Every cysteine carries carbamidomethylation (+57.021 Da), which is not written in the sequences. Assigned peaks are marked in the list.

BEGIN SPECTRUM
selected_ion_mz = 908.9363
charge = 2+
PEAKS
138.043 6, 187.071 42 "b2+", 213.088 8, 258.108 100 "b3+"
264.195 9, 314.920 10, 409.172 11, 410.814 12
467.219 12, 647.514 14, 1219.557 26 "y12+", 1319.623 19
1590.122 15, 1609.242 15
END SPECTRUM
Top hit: DAALQVNAAATDNEQSAK
Certainty: tentative, 60%
Could also be: none close
Observed mass: 1815.858 Da

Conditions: Sample: Synechococcus elongatus PCC 7942 = FACHB-805. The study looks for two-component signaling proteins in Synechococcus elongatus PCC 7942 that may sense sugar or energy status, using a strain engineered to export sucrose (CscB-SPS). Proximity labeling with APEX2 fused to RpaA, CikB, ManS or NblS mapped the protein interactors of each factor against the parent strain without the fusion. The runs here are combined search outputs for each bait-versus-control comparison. Conditions of this sample: strain: PCC 7942; material: cells; genotype: sucrose export strain (CscB-SPS); extract: streptavidin-enriched biotinylated proteins; comparison: ManS-APEX2 bait versus parent strain without fusion. Enzymatic digestion was performed using trypsin. These spectra were measured on Q Exactive. Note that fragments of known charge are reported as if singly charged.